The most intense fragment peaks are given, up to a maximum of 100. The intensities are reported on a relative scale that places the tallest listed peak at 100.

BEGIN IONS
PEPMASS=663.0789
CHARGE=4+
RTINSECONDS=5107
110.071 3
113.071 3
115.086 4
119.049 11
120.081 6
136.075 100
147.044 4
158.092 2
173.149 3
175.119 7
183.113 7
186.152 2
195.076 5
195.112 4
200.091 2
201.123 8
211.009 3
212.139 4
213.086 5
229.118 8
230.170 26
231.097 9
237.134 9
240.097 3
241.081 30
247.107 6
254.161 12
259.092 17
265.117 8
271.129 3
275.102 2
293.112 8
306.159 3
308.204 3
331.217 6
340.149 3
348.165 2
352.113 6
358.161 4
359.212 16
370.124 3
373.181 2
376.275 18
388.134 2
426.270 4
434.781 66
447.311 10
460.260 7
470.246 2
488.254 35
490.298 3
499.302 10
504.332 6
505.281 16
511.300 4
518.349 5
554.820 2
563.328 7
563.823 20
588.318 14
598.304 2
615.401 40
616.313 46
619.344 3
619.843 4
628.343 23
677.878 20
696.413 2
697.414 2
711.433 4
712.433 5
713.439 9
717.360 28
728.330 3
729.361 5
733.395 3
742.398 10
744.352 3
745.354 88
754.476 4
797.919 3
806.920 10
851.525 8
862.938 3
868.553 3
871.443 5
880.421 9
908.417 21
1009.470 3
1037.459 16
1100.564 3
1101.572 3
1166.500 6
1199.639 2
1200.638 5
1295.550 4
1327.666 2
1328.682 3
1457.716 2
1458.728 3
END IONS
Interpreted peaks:
immonium Y 136.075
int(EV-CO) 201.123
int(EV) 229.118
cleaved tag 230.170
int(EE-CO) 231.097
int(EE-H2O) 241.081
int(PR) 254.161
int(EE) 259.092
int(EY-CO) 265.117
int(EY-H2O) 275.102
int(EY) 293.112
y_4++ 308.204
a_1+ 331.217
int(EEV-H2O) 340.149
int(EEV) 358.161
b_1+ 359.212
int(EEE-H2O) 370.124
y_1+ 376.275
int(EEE) 388.134
y_6-NH3++ 426.270
y_6++ 434.781
y_2+ 447.311
a_2+ 460.260
b_2-H2O+ 470.246
b_2+ 488.254
y_7-H2O++ 490.298
y_7++ 499.302
y_3+ 518.349
y_8-H2O++ 554.820
y_8++ 563.823
a_3+ 588.318
b_3-H2O+ 598.304
y_4+ 615.401
b_3+ 616.313
y_9-H2O++ 619.344
y_9-H2O++ M+1 619.843
y_9++ 628.343
y_10++ 677.878
a_4+ 717.360
b_4-NH3+ 728.330
y_11-H2O++ 733.395
y_11++ 742.398
b_4+ 745.354
y_5-NH3+ 754.476
y_12-H2O++ 797.919
y_12++ 806.920
y_6-NH3+ 851.525
y_6+ 868.553
y_13++ 871.443
a_5+ 880.421
b_5+ 908.417
a_6+ 1009.470
b_6+ 1037.459
b_7+ 1166.500
b_8+ 1295.550
Top candidate: [TMT6plex]-EEQEYEEEVEEEPRPAAK[TMT6plex]
ID confidence: 99%
Other possibilities: none
Elemental formula: C108[13C]8H179N25[15N]2O43 | Calculated monoisotopic mass: 2648.2859 Da | Source protein: Band 4.1-like protein 2 (EPB41L2, O43491) | Protein positions: 769-786 | Stretches of unproven order: P13-R14

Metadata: Source species: Homo sapiens. Sample conditions: strain: KKU-055; material: biliary tract cancer cells; extract: whole proteome. Peptides were generated by digestion with trypsin. Data acquired on Q Exactive.